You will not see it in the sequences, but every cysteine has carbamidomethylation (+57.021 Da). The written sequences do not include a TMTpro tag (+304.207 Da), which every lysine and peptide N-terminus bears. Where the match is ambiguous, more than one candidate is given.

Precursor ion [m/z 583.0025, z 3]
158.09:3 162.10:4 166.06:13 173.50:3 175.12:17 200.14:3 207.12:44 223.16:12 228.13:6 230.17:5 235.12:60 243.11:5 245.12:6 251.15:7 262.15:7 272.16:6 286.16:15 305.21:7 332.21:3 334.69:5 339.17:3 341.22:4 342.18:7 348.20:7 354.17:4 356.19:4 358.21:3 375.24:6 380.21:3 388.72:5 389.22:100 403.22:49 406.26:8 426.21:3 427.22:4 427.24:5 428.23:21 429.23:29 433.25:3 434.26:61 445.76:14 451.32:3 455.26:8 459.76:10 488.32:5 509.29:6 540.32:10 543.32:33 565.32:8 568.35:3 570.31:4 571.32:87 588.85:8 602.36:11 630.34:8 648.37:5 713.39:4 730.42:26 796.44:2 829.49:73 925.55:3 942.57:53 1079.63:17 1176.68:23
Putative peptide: EHPHIVQNLLSR 0.99
Modified residues: only the fixed ones
Molecular formula: C71[13C]7H128N22[15N]2O21
Calculated monoisotopic mass: 1745.9861 Da
Mass error: -0.3 ppm
Matched intensity: 75%
Cleavages seen: 11 of 11
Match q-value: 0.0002
From protein: Arylsulfatase B (Arsb, P50430)
Taxon: Rattus norvegicus
Order not shown by the fragments: none
Peak labels:
158.09: y1-NH3
175.12: y1
200.14: VQ-CO internal
207.12: HP-CO internal
223.16: HI-CO internal
228.13: VQ internal
235.12: HP internal
243.11: QN internal
245.12: y2-NH3
251.15: HI internal
262.15: y2
286.16: b2++
305.21: tag ion
334.69: b3++
341.22: IVQ internal
342.18: VQN internal
348.20: PHI internal
356.19: QNL internal
358.21: y3-NH3
375.24: y3
403.22: b4++
406.26: a1
434.26: b1
455.26: IVQN internal
459.76: b5++
488.32: y4
509.29: b6++
540.32: y9++
543.32: a2
571.32: b2
588.85: y10++
602.36: y5
630.34: b8++
648.37: y11-H2O++
713.39: y6-NH3
730.42: y6
829.49: y7
925.55: y8-NH3
942.57: y8
1079.63: y9
1176.68: y10

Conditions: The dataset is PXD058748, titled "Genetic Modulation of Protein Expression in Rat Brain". Species: Rattus norvegicus. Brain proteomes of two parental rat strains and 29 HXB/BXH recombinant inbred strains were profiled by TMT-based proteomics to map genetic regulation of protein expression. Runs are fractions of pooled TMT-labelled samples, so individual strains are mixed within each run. Sample conditions: material: whole brain. The protein sample was treated with trypsin for digestion. Instrument: Orbitrap Fusion, HCD.